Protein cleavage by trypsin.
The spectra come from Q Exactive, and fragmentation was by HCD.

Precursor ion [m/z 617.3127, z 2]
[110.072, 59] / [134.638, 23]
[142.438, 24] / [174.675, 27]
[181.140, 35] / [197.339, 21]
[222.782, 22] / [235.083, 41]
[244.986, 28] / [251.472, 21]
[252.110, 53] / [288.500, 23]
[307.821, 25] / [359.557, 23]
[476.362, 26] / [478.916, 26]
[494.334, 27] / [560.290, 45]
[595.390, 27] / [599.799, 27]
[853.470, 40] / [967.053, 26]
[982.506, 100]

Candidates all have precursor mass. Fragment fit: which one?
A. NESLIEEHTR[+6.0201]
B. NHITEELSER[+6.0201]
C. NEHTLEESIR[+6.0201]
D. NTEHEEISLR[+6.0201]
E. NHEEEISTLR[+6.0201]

Candidate E. Matching the b and y ions to the spectrum gives 2 for A, 4 for B, 3 for C, 3 for D and 6 for E.

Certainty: 0.99
Assignments: 982.51 (y8) | 110.07 (Imm-H) | 252.11 (b2) | 560.29 (y9²⁺) | 235.08 (b2-NH3) | 853.47 (y7) | 181.14 (y1) | 595.39 (y5)